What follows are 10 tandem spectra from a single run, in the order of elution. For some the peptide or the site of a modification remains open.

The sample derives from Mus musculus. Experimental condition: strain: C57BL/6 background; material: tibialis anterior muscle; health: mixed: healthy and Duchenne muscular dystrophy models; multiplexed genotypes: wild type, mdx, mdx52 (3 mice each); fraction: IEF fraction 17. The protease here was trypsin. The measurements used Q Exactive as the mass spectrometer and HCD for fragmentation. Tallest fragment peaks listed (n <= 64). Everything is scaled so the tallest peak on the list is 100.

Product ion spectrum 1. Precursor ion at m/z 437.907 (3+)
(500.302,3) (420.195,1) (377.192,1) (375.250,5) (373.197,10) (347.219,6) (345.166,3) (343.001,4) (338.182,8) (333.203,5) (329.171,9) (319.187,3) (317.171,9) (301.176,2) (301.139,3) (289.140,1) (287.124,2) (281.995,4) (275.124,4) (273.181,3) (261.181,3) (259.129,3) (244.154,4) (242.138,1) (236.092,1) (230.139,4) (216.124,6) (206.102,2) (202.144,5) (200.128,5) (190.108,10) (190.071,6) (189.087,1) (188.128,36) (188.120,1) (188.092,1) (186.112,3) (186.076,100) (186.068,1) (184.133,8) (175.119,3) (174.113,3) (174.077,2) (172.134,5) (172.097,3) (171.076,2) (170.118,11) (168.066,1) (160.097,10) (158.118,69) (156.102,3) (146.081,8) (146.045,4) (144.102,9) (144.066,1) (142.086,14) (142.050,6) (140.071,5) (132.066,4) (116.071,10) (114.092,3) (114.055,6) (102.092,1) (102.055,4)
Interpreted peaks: no assignments
Peptide: no peptide assigned

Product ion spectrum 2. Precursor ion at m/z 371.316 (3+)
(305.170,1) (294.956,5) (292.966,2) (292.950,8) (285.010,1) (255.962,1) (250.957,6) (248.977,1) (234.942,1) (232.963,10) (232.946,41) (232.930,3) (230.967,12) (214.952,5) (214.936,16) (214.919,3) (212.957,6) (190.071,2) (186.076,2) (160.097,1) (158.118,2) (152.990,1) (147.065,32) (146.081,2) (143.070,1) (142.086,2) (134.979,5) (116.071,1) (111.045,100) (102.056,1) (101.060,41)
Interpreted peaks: no assignments
Peptide: unassigned

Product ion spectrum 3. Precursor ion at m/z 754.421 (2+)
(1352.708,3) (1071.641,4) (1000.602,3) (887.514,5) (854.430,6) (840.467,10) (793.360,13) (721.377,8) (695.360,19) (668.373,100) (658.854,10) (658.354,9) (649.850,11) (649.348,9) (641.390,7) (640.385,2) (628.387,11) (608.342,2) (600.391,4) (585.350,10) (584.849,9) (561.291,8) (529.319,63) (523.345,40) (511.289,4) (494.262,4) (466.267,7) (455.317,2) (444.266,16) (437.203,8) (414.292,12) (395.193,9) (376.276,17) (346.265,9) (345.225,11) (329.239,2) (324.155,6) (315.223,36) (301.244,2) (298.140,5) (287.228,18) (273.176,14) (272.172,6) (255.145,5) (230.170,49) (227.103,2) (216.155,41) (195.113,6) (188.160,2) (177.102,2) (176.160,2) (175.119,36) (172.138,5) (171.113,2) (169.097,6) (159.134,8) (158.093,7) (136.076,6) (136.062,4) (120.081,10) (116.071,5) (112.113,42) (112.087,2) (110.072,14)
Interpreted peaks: no assignments
Peptide: unassigned

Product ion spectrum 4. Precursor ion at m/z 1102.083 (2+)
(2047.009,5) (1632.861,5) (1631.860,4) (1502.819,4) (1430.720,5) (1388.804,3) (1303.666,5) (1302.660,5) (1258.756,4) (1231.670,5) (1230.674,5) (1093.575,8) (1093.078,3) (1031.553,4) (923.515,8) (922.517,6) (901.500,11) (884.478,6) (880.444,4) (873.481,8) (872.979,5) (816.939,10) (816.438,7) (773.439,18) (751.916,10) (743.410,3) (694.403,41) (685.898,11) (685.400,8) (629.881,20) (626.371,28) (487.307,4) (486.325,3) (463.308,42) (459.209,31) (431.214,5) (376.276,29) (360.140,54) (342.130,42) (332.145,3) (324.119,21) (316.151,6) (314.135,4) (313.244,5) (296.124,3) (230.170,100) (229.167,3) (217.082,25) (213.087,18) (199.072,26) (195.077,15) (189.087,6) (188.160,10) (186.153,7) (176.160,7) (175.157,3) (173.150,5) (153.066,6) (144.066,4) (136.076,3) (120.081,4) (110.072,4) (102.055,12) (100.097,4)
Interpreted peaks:
- 376.276: y1
- 463.308: y2
- 626.371: y3
- 773.439: y4
- 901.500: y5
- 1258.756: y6
- 694.403: y7^2+
- 1502.819: y8
- 751.916: y8^2+
- 1631.860: y9
- 816.438: y9^2+
- 872.979: y10^2+
- 922.517: y11^2+
- 144.066: b1
- 360.140: b3
- 459.209: b4
- 1302.660: b9
- 1430.720: b10
- 884.478: y5-NH3
- 685.400: y7-H2O^2+
- 743.410: y8-NH3^2+
- 213.087: b2-H2O
- 342.130: b3-H2O
- 332.145: a3
- 431.214: a4
- 1093.078: prec-H2O^2+
- 1093.575: prec-NH3^2+
- 189.087: internal-SE-CO
- 199.072: internal-SE-H2O
- 217.082: internal-SE
- 316.151: internal-SEV
- 486.325: internal-K[TMT6plex]Q
- 487.307: internal-EK[TMT6plex]
- 102.055: immonium E
- 120.081: immonium F
- 136.076: immonium Y
- 230.170: tag ion
- 685.898: y7-H2O^2+ isotope
- 816.939: y9^2+ isotope
- 873.481: y10^2+ isotope
- 1303.666: b9 isotope
- 1632.861: y9 isotope
Peptide: [Acetyl]-TSEVIEDEK[TMT6plex]QFYSK[TMT6plex] 99%
Formula: C93[13C]8H157N19[15N]2O33
Intensity explained: 81%
Source protein: N-terminal Xaa-Pro-Lys N-methyltransferase 1 (Ntmt1, Q8R2U4)
Residues: 2-15
Protein's organism: Mus musculus

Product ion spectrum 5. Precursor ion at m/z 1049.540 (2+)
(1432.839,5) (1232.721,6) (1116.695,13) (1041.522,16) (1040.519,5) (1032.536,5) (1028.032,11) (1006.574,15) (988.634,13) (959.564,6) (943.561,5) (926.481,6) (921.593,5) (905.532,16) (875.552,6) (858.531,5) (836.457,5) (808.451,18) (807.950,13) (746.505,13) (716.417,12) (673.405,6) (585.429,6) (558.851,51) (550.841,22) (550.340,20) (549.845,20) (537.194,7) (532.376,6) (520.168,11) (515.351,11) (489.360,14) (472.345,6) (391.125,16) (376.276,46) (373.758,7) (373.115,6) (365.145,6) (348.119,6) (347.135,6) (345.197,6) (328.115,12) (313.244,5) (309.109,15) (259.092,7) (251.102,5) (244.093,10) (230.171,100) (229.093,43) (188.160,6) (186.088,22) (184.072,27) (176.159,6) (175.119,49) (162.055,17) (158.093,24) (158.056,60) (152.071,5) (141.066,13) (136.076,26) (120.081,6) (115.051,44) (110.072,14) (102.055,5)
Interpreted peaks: no assignments
Peptide: unknown

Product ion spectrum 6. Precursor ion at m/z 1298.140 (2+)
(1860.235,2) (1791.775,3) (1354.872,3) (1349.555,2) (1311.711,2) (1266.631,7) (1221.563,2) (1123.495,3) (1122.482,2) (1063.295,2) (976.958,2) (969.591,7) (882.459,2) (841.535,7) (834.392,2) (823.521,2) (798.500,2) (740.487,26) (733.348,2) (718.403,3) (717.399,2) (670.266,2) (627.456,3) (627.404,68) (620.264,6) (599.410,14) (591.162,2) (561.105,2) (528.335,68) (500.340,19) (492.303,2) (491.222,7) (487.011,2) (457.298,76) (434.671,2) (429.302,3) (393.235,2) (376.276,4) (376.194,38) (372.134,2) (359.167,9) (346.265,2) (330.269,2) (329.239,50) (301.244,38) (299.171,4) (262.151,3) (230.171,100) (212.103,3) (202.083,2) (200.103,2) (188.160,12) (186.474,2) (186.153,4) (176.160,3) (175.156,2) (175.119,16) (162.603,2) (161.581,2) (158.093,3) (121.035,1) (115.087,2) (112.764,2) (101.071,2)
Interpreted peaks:
- 175.119: y1
- 262.151: y2
- 376.194: y3
- 491.222: y4
- 620.264: y5
- 733.348: y6
- 834.392: y7
- 1122.482: y9
- 1221.563: y10
- 329.239: b1
- 457.298: b2
- 528.335: b3
- 627.404: b4
- 740.487: b5
- 841.535: b6
- 969.591: b7
- 158.093: y1-NH3
- 359.167: y3-NH3
- 1791.775: y15-CH4SO
- 823.521: b6-H2O
- 301.244: a1
- 429.302: a2
- 500.340: a3
- 599.410: a4
- 200.103: internal-QA
- 202.083: internal-NS
- 299.171: internal-QAV
- 101.071: immonium Q
- 230.171: tag ion
Peptide: [TMT6plex]-VQAVITQM[Oxidation]EEVC[Carbamidomethyl]QTIEDNSR 99%
Formula: C103[13C]4H180N29[15N]O40S2
Intensity explained: 86%
Source protein: Tripartite motif-containing protein 54 (Trim54, Q9ERP3)
Residues: 188-207
Protein's organism: Mus musculus

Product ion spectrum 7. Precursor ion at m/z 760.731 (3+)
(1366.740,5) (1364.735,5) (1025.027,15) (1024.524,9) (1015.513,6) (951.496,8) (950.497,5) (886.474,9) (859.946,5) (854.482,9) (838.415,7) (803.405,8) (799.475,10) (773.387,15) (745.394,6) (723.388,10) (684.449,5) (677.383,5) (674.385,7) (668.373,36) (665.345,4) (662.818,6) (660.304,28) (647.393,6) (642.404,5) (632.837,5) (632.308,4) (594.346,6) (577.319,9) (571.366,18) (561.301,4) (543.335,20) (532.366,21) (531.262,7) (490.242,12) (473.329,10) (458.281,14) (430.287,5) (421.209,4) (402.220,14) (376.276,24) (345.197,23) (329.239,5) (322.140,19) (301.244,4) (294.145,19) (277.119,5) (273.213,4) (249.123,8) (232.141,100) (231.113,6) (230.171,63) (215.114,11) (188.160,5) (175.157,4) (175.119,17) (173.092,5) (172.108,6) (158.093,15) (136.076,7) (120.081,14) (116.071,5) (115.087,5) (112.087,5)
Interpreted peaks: no assignments
Peptide: unidentified

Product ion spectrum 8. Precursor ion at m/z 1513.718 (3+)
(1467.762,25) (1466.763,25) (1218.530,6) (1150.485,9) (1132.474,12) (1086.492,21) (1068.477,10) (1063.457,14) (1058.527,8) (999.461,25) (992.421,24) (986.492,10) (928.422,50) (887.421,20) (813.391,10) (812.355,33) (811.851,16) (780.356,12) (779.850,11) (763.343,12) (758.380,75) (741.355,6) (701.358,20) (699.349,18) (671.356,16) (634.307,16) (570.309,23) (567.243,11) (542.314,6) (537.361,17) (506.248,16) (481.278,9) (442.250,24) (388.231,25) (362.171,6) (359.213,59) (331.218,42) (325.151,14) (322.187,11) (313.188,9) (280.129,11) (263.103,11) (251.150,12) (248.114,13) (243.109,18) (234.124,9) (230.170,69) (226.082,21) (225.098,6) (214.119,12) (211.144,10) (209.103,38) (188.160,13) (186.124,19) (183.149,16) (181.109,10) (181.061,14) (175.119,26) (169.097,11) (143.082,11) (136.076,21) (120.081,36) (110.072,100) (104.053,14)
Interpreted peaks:
- 175.119: y1
- 388.231: y3
- 701.358: y6
- 758.380: y7
- 887.421: y8
- 986.492: y9
- 1466.763: y14
- 359.213: b1
- 506.248: b2
- 634.307: b3
- 763.343: b4
- 992.421: b6
- 1063.457: b7
- 1150.485: b8
- 741.355: y7-NH3
- 442.250: b2-CH4SO
- 570.309: b3-CH4SO
- 699.349: b4-CH4SO
- 813.391: b5-CH4SO
- 928.422: b6-CH4SO
- 999.461: b7-CH4SO
- 1086.492: b8-CH4SO
- 1132.474: b8-H2O
- 331.218: a1
- 181.109: internal-HA-CO
- 183.149: internal-PL-CO
- 186.124: internal-NV-CO
- 209.103: internal-HA
- 211.144: internal-PL
- 214.119: internal-NV
- 243.109: internal-QN
- 251.150: internal-LH
- 263.103: internal-FD
- 313.188: internal-NVV
- 322.187: internal-LHA
- 362.171: internal-VFD
- 481.278: internal-PLAQA
- 104.053: immonium M
- 110.072: immonium H
- 120.081: immonium F
- 136.076: immonium Y
- 230.170: tag ion
- 1467.762: y14 isotope
Peptide: [TMT6plex]-EM[Oxidation]QENDASMQNVVFDYLHATAFQGTPLAQAVEGPSENVR 90%
Formula: C192[13C]4H301N52[15N]O67S2
Intensity explained: 79%
Source protein: Cytochrome b-c1 complex subunit 1, mitochondrial (Uqcrc1, Q9CZ13)
Residues: 171-209
Protein's organism: Mus musculus

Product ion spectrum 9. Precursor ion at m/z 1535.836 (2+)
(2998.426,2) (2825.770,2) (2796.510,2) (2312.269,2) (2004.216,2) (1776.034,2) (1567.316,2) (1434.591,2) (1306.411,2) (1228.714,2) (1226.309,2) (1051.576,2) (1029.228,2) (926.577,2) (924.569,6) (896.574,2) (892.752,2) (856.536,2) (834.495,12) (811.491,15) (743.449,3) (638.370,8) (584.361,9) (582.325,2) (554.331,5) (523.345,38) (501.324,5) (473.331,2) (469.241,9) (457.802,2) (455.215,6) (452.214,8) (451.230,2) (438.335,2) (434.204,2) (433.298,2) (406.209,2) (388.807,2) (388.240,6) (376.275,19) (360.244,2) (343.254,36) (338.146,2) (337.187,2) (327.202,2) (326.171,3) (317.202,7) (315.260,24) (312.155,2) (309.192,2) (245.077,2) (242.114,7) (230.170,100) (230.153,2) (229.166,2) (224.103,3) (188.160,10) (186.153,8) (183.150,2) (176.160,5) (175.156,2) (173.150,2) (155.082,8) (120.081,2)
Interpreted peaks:
- 376.275: y1
- 523.345: y2
- 638.370: y3
- 834.495: y5
- 343.254: b1
- 584.361: b4
- 811.491: b6
- 924.569: b7
- 315.260: a1
- 896.574: a7
- 224.103: internal-PGS-H2O
- 242.114: internal-PGS
- 312.155: internal-PVD
- 326.171: internal-PLD
- 455.215: internal-PLDE
- 469.241: internal-PGSIN
- 582.325: internal-PGSINI
- 120.081: immonium F
- 230.170: tag ion
Peptide: [TMT6plex]-IPGSINIPLDEVGEALQM[Oxidation]NPVDFK[TMT6plex] 90%
Formula: C132[13C]8H226N30[15N]2O42S
Intensity explained: 70%
Source protein: Thiosulfate sulfurtransferase/rhodanese-like domain-containing protein 3 (Tstd3, Q9D0B5)
Residues: 73-96
Protein's organism: Mus musculus

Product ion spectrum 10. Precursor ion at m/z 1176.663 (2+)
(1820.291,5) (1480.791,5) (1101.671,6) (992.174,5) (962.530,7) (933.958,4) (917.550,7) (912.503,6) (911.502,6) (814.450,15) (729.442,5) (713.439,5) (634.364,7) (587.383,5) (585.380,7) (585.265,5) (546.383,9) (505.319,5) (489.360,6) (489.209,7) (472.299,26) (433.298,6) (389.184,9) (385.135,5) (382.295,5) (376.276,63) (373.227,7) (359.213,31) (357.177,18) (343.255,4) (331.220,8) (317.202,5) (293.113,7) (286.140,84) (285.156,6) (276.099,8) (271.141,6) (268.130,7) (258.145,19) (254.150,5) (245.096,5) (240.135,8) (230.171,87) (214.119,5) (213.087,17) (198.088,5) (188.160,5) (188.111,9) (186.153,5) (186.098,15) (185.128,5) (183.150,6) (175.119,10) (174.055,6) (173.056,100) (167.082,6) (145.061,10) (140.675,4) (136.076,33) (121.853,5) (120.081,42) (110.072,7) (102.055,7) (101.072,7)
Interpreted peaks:
- 376.276: y1
- 505.319: y2
- 634.364: y3
- 917.550: y6
- 1101.671: y8
- 359.213: b1
- 472.299: b2
- 585.380: b3
- 713.439: b4
- 729.442: y4-H2O
- 911.502: b6-CH4SO
- 331.220: a1
- 389.184: internal-LQM[Oxidation]
- 101.072: immonium Q
- 102.055: immonium E
- 136.076: immonium Y
- 230.171: tag ion
- 912.503: b6-CH4SO isotope
Peptide: [TMT6plex]-ELLQM[Oxidation]DLYALLGIEEK[TMT6plex] 90%
Formula: C101[13C]8H180N20[15N]2O32S
Intensity explained: 38%
Source protein: DnaJ homolog subfamily C member 17 (Dnajc17, Q91WT4)
Residues: 6-21
Protein's organism: Mus musculus